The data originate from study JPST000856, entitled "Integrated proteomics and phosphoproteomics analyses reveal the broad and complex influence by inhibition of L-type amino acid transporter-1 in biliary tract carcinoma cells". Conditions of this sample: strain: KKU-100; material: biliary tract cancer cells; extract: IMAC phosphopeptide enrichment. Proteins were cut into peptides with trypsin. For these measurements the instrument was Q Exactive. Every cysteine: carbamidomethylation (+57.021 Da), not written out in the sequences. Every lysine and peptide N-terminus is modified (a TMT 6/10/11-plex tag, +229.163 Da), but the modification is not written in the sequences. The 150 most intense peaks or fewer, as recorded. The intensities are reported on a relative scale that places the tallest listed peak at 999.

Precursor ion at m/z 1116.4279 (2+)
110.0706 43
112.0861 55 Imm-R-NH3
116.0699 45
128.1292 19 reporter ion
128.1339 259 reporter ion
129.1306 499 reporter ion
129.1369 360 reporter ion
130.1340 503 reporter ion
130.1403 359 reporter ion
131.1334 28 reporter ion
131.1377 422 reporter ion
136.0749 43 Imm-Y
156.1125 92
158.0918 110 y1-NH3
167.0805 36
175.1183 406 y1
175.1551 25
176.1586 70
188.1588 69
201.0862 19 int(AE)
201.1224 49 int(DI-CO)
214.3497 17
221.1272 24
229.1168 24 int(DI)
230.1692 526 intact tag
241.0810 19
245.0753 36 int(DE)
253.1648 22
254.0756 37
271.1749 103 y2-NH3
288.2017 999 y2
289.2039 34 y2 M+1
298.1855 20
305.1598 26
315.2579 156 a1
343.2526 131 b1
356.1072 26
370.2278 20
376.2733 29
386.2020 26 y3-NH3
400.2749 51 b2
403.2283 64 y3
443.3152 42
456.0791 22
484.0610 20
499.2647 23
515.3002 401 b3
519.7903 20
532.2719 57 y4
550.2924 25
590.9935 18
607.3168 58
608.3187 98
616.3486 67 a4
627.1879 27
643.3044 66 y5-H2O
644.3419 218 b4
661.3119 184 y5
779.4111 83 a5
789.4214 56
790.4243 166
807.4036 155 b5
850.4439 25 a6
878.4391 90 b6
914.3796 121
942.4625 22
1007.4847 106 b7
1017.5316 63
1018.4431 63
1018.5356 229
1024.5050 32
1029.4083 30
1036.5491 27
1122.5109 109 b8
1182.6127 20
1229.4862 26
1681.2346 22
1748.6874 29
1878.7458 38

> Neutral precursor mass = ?
With 1.00728 as the proton mass, (m/z − 1.00728) × 2 = 2230.841 Da.

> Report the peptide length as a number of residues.
It contains 16 residues.

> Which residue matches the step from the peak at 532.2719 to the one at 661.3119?
The residue matching the gap of 129.0400 is glutamate (E), residue mass 129.0426.

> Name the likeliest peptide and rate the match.
IGDEYAEDS(+79.97)S(+79.97)DEEDIR (99%)

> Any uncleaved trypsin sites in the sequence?
None present.

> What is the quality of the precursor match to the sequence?
Theory gives m/z 1116.4270; the error is then +0.8 ppm.

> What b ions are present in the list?
b1, b2, b3, b4, b5, b6, b7 and b8.